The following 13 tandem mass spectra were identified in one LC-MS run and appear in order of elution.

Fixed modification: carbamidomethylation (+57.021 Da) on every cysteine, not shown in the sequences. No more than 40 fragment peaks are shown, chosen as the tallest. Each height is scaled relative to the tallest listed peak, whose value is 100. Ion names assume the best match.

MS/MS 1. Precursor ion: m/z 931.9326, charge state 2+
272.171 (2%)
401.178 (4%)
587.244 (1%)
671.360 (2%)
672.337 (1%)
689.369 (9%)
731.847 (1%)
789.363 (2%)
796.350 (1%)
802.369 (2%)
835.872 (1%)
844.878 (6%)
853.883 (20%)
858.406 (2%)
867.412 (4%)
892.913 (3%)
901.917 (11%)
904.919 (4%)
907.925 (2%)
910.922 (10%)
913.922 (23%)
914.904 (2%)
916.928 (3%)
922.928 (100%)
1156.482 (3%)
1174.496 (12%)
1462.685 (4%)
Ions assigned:
272.171	y2 +PR
689.369	y6
1462.685	y15
731.847	y15++
789.363	y16++ +D
867.412	y17++ +R
401.178	b3 +ERD
587.244	b5 +GE
1174.496	b12
796.350	b16++
844.878	b17++ +P
671.360	y6-H2O
672.337	y6-NH3
858.406	y8-NH3
1156.482	b12-H2O
835.872	b17-H2O++
922.928	precursor-H2O++
Match: ERDGEVSGSAADSSSRPR
Conf.: highly likely, 90%
Formula: C71H119N27O32 | Calculated mass: 1861.8514 Da | Matched intensity: 67% | Bond coverage: 7 of 17 | Source protein: Serine/threonine-protein kinase ROP18 (ROP18, Q2PAY2) | Position in protein: 127-144 | Observed mass: 1861.851 Da

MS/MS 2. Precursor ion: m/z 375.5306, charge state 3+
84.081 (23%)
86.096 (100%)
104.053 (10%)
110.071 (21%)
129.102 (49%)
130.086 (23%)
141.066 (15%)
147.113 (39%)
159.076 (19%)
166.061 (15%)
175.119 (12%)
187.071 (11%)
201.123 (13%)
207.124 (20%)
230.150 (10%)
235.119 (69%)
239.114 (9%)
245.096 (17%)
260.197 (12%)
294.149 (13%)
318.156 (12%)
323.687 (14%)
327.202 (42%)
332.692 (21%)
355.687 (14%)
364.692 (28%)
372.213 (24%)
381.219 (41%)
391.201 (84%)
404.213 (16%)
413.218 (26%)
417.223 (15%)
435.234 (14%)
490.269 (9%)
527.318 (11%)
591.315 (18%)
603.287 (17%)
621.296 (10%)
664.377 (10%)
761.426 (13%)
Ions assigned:
147.113	y1 +K
294.149	y2 +M(ox)
391.201	y3 +P
490.269	y4 +V
591.315	y5 +T
364.692	y6++ +H
413.218	y7++ +P
129.102	y1-H2O
130.086	y1-NH3
230.150	y2-CH4SO
327.202	y3-CH4SO
527.318	y5-CH4SO
664.377	y6-CH4SO
332.692	y6-CH4SO++
355.687	y6-H2O++
761.426	y7-CH4SO
381.219	y7-CH4SO++
404.213	y7-H2O++
159.076	int. GE-CO
187.071	int. GE
201.123	int. TV
207.124	int. PH-CO
235.119	int. PH
239.114	int. HT
245.096	int. PM(ox)
435.234	int. PHTV
84.081	imm. K-NH3
86.096	imm. L/I
104.053	imm. M
110.071	imm. H
Match: IGEPHTVPM(ox)K
Conf.: almost certain, 99%
Formula: C49H81N13O15S | Calculated mass: 1123.5696 Da | Matched intensity: 85% | Bond coverage: 7 of 9 | Source protein: Small ribosomal subunit protein uS5 (RPS2, A0A125YUG3) | Position in protein: 156-165 | Observed mass: 1123.570 Da

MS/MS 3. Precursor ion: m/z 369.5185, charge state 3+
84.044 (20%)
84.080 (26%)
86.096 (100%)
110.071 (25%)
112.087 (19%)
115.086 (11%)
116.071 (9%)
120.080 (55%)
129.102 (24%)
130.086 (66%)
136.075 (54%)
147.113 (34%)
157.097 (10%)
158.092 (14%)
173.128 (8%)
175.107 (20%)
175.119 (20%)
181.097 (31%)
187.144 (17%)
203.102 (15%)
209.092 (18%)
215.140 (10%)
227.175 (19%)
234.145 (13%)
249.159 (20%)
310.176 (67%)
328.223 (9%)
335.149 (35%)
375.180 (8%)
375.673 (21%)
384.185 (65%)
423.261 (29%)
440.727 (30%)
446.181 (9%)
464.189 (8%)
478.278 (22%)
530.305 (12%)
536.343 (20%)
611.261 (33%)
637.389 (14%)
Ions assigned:
175.119	y1 +R
335.149	y2 +C
464.189	y3 +E
611.261	y4 +F
384.185	y5++ +R
440.727	y6++ +I
158.092	y1-NH3
446.181	y3-H2O
375.180	y5-H2O++
375.673	y5-NH3++
209.092	b2-H2O
478.278	b4-H2O
84.044	imm. E-H2O
86.096	imm. L/I
112.087	imm. R-NH3
120.080	imm. F
Match: EPIRFECR
Conf.: almost certain, 99%
Formula: C47H75N15O14S | Calculated mass: 1105.5339 Da | Matched intensity: 46% | Bond coverage: 6 of 7 | Source protein: SAG-related sequence SRS44 (SRS44, S8EZL1) | Position in protein: 1879-1886 | Observed mass: 1105.534 Da

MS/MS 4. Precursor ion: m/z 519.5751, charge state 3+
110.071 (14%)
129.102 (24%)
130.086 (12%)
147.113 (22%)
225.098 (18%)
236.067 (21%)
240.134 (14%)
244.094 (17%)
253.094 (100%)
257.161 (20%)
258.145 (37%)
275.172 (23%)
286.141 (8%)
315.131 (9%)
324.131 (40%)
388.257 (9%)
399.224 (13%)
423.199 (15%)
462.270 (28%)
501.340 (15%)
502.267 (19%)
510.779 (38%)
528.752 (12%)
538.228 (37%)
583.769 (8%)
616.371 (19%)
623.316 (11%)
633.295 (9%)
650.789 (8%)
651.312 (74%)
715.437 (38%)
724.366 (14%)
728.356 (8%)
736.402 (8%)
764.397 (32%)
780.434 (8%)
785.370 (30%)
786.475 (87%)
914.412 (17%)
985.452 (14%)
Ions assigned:
147.113	y1 +K
728.356	y7
785.370	y8 +G
914.412	y9 +E
985.452	y10 +A
528.752	y11++ +A
258.145	b3 +SGI
129.102	y1-H2O
130.086	y1-NH3
583.769	y12-H2O++
240.134	b3-H2O
110.071	imm. H
Match: SGIDQAAEGGGWHGSK
Conf.: highly likely, 90%
Formula: C65H97N21O24 | Calculated mass: 1555.7015 Da | Matched intensity: 22% | Bond coverage: 7 of 15 | Source protein: ATPase, putative (TGME49_255350, S8F6L0) | Position in protein: 141-156 | Observed mass: 1555.703 Da

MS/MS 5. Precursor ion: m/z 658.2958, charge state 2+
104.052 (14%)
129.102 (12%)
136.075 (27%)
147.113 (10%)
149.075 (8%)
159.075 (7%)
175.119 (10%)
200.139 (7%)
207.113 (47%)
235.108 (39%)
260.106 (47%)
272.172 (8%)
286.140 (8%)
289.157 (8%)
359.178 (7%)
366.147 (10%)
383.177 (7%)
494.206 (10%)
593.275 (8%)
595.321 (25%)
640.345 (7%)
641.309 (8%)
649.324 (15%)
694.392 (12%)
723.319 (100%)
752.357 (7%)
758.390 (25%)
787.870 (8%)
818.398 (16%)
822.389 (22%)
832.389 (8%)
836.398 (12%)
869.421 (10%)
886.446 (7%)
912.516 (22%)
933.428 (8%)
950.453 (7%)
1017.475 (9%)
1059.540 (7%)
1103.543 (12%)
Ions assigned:
147.113	y1 +K
723.319	y6
822.389	y7 +V
950.453	y8 +Q
235.108	b2 +AY
366.147	b3 +M
494.206	b4 +Q
593.275	b5 +V
129.102	y1-H2O
200.139	y2-H2O
758.390	y7-CH4SO
886.446	y8-CH4SO
933.428	y8-NH3
207.113	a2
260.106	int. MQ
104.052	imm. M
136.075	imm. Y
Match: AYMQVPM(ox)NM(ox)AK
Conf.: almost certain, 99%
Formula: C55H90N14O17S3 | Calculated mass: 1314.5771 Da | Matched intensity: 63% | Bond coverage: 5 of 10 | Source protein: Eukaryotic initiation factor-3, subunit 5, putative (TGME49_228190, A0A125YGE0) | Position in protein: 171-181 | Observed mass: 1314.577 Da

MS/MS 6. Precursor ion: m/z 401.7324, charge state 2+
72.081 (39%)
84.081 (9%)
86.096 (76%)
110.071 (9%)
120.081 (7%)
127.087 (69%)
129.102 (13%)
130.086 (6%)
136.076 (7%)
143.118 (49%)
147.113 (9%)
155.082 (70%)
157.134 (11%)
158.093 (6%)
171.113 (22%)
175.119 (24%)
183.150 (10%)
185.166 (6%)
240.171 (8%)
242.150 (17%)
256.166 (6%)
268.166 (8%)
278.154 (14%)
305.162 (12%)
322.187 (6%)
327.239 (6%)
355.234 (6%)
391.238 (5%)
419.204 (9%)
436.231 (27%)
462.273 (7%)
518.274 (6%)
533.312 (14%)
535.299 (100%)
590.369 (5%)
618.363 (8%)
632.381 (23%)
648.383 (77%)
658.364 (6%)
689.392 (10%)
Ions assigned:
175.119	y1 +R
322.187	y2 +F
436.231	y3 +N
535.299	y4 +V
648.383	y5 +I
155.082	b2 +GP
268.166	b3 +I
158.093	y1-NH3
305.162	y2-NH3
419.204	y3-NH3
518.274	y4-NH3
127.087	a2
240.171	a3
72.081	imm. V
86.096	imm. L/I
120.081	imm. F
Match: GPIVNFR
Conf.: almost certain, 99%
Formula: C37H59N11O9 | Calculated mass: 801.4497 Da | Matched intensity: 66% | Bond coverage: 5 of 6 | Source protein: PCI domain-containing protein (TGME49_264060, A0A125YMP5) | Position in protein: 264-270 | Observed mass: 801.450 Da

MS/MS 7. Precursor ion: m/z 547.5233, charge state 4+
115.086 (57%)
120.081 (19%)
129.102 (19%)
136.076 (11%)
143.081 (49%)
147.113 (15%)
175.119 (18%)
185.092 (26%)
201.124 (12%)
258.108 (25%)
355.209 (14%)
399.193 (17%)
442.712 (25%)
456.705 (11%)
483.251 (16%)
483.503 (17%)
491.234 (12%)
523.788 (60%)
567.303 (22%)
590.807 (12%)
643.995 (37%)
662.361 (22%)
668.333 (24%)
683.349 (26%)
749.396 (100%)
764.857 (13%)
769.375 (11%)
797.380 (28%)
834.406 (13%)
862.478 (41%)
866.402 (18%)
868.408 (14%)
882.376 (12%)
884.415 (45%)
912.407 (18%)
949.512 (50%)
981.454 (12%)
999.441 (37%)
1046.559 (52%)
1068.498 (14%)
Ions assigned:
147.113	y1 +K
662.361	y5
749.396	y6 +S
862.478	y7 +L
949.512	y8 +S
1046.559	y9 +P
523.788	y9++
567.303	y10++ +S
643.995	y17+++
483.251	y17++++
143.081	b2 +AA
258.108	b3 +D
129.102	y1-H2O
115.086	a2
185.092	int. PS
201.124	int. SL
355.209	int. PTR
668.333	int. PTRPSE
120.081	imm. F
483.503	y17++++ isotope
Match: AADPTRPSEESPSLSFRPDK
Conf.: highly likely, 90%
Formula: C93H147N27O34 | Calculated mass: 2186.0604 Da | Matched intensity: 65% | Bond coverage: 9 of 19 | Source protein: C-5 cytosine-specific DNA methylase superfamily protein (TGME49_243610, S8GF75) | Position in protein: 337-356 | Observed mass: 2186.064 Da

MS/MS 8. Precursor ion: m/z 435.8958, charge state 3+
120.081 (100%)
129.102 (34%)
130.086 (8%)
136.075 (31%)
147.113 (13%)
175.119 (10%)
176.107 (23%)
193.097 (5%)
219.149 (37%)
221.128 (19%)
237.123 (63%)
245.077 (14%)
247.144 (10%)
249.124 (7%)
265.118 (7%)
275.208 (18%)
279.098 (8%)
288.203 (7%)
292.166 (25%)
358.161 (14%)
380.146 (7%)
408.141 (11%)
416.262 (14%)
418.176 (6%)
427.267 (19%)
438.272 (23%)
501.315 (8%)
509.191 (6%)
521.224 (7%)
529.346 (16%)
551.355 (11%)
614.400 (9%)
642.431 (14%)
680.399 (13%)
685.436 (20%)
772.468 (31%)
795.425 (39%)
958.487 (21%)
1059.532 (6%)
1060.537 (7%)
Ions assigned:
147.113	y1 +K
275.208	y2 +K
438.272	y3 +Y
551.355	y4 +I
680.399	y5 +E
795.425	y6 +D
958.487	y7 +Y
1059.532	y8 +T
247.144	b2 +VF
129.102	y1-H2O
130.086	y1-NH3
219.149	a2
221.128	int. FT-CO
237.123	int. TY-CO
245.077	int. DE
249.124	int. FT
265.118	int. TY
279.098	int. YD
292.166	int. YK
358.161	int. DEI
380.146	int. TYD
408.141	int. YDE
509.191	int. TYDE
521.224	int. YDEI
120.081	imm. F
136.075	imm. Y
1060.537	y8 isotope
Match: VFTYDEIYKK
Conf.: almost certain, 99%
Formula: C63H92N12O18 | Calculated mass: 1304.6653 Da | Matched intensity: 75% | Bond coverage: 8 of 9 | Source protein: Uncharacterized protein (TGME49_217510, S8G8Y2) | Position in protein: 194-203 | Observed mass: 1304.666 Da

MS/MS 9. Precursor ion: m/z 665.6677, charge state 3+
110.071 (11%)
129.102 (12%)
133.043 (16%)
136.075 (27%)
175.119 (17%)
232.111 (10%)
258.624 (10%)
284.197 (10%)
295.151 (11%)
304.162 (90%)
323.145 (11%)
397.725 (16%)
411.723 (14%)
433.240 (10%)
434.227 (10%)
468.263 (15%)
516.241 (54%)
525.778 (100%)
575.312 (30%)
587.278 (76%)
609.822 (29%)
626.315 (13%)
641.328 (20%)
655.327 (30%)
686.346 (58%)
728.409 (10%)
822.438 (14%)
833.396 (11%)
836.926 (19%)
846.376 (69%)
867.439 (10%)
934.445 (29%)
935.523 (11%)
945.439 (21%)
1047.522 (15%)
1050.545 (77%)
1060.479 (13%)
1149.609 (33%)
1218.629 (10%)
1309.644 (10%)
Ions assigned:
175.119	y1 +R
304.162	y2 +E
516.241	y4 +PD
258.624	y4++
587.278	y5 +A
686.346	y6 +V
846.376	y7 +C
945.439	y8 +V
1060.479	y9 +D
836.926	y14++
323.145	b4
626.315	b6 +FR
822.438	b8 +PV
411.723	b8++
935.523	b9 +L
468.263	b9++
1050.545	b10 +D
525.778	b10++
1149.609	b11 +V
575.312	b11++
1309.644	b12 +C
655.327	b12++
295.151	a4
110.071	imm. H
133.043	imm. C(cam)
Match: AGGHFRPVLDVCVAPDER
Conf.: almost certain, 99%
Formula: C86H135N27O26S | Calculated mass: 1993.9792 Da | Matched intensity: 78% | Bond coverage: 11 of 17 | Source protein: WD domain, G-beta repeat-containing protein (TGME49_201710, S8F3F2) | Position in protein: 240-257 | Observed mass: 1993.981 Da

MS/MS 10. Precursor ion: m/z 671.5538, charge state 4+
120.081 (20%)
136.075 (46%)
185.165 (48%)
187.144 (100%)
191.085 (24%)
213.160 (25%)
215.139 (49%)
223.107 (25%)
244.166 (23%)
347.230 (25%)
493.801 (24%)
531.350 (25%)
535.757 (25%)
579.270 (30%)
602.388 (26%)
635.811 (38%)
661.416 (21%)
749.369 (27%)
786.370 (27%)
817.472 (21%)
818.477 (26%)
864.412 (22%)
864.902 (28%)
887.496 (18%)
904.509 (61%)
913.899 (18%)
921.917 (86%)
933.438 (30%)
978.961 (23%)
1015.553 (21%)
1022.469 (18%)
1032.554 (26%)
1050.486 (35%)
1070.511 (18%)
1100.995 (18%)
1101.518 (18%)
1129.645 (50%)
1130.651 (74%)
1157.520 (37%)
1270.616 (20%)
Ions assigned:
786.370	y6
933.438	y7 +F
1070.511	y8 +H
535.757	y8++
1157.520	y9 +S
579.270	y9++
1270.616	y10 +L
635.811	y10++
749.369	y12++ +NI
864.412	y14++ +DD
921.917	y15++ +D
1050.486	y18++ +GSI
191.085	a2
120.081	imm. F
136.075	imm. Y
Match: MSYTTGSIDDDNILSHFCHNISR
Conf.: highly likely, 90%
Formula: C112H171N33O40S2 | Calculated mass: 2682.1802 Da | Matched intensity: 37% | Bond coverage: 9 of 22 | Source protein: Glucose-6-phosphate 1-dehydrogenase (TGME49_294200, A0A125YWK7) | Position in protein: 136-158 | Observed mass: 2682.186 Da

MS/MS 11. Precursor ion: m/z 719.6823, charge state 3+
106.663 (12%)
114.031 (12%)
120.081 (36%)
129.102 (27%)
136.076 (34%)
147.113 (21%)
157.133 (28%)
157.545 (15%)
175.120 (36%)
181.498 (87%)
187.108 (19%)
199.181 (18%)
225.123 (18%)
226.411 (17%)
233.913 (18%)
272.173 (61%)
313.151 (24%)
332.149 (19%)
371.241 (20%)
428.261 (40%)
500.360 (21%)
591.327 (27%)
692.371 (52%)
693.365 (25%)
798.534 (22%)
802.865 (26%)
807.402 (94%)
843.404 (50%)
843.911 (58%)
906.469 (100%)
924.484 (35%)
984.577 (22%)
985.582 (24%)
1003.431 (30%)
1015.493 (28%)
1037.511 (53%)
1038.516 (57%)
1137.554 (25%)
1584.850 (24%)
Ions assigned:
175.120	y1 +R
272.173	y2 +P
371.241	y3 +V
428.261	y4 +G
591.327	y5 +Y
692.371	y6 +T
807.402	y7 +D
906.469	y8 +V
1037.511	y9 +M
332.149	b3 +TTE
1003.431	b9-H2O
313.151	int. PSQ
120.081	imm. F
136.076	imm. Y
1038.516	y9 isotope
Match: TTEFTEPSQVMVDTYGVPR
Conf.: highly likely, 90%
Formula: C94H145N23O33S | Calculated mass: 2156.0096 Da | Matched intensity: 51% | Bond coverage: 10 of 18 | Source protein: V-type proton ATPase subunit a (TGME49_232830, A0A125YQ93) | Position in protein: 423-441 | Observed mass: 2156.025 Da

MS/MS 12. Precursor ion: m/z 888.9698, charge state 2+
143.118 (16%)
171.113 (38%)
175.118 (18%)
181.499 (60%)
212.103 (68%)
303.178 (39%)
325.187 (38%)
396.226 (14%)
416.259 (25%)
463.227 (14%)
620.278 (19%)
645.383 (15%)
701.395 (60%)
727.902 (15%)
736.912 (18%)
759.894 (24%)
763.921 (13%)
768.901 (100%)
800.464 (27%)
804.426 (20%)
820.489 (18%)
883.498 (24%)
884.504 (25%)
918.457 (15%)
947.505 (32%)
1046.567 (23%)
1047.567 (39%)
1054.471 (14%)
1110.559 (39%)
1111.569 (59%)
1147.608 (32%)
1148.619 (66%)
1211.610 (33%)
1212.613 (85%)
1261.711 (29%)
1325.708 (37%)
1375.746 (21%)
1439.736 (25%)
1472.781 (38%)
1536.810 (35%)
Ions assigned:
175.118	y1 +R
303.178	y3 +GA
416.259	y4 +I
701.395	y7 +GEV
800.464	y8 +V
947.505	y9 +M(ox)
1110.559	y10 +Y
1211.610	y11 +T
171.113	b2 +AV
883.498	y9-CH4SO
1046.567	y10-CH4SO
1147.608	y11-CH4SO
759.894	y14-NH3++
143.118	a2
325.187	int. PNL
396.226	int. APNL
884.504	y9-CH4SO isotope
Match: AVAPNLTYM(ox)VGEVIGAR
Conf.: almost certain, 99%
Formula: C78H129N21O24S | Calculated mass: 1775.9240 Da | Matched intensity: 38% | Bond coverage: 9 of 16 | Source protein: Nucleolar protein 5, putative (TGME49_205510, S8F8S4) | Position in protein: 285-301 | Observed mass: 1775.925 Da

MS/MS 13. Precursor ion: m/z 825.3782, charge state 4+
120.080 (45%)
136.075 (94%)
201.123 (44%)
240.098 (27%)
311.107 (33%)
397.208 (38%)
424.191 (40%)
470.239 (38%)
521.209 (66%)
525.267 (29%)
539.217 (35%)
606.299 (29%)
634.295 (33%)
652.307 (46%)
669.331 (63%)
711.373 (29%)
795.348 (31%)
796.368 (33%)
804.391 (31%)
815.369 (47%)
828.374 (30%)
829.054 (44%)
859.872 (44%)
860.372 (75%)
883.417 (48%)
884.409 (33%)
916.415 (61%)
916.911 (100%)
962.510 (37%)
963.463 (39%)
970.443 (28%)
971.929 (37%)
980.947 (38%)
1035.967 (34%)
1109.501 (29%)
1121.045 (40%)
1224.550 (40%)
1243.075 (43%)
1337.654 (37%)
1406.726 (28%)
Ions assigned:
470.239	y4
963.463	y8
1224.550	y10 +TC
795.348	y13++ +M(ox)AF
859.872	y14++ +E
916.415	y15++ +L
796.368	y20+++
539.217	b4
652.307	b5 +I
815.369	b6 +Y
884.409	y15-CH4SO++
971.929	y16-NH3++
1035.967	y17-NH3++
521.209	b4-H2O
634.295	b5-H2O
201.123	a2
311.107	int. YM(ox)
397.208	int. PGLE
424.191	int. YM(ox)I
525.267	int. PGLEQ
120.080	imm. F
136.075	imm. Y
860.372	y14++ isotope
916.911	y15++ isotope
Match: EVYM(ox)IYPGLEQQLEM(ox)AFTCHDLQHEGK
Conf.: highly likely, 90%
Formula: C144H216N36O47S3 | Calculated mass: 3297.4781 Da | Matched intensity: 66% | Bond coverage: 10 of 26 | Source protein: Uncharacterized protein (TGME49_313380, A0A125YKB4) | Position in protein: 16-42 | Observed mass: 3297.484 Da

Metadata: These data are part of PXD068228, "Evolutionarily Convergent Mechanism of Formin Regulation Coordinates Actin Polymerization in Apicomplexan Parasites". The material is from Toxoplasma gondii ME49. Sample details: strain: ME49; extract: in-gel tryptic digest. The proteins had been digested by trypsin. Acquisition was done on Orbitrap Eclipse.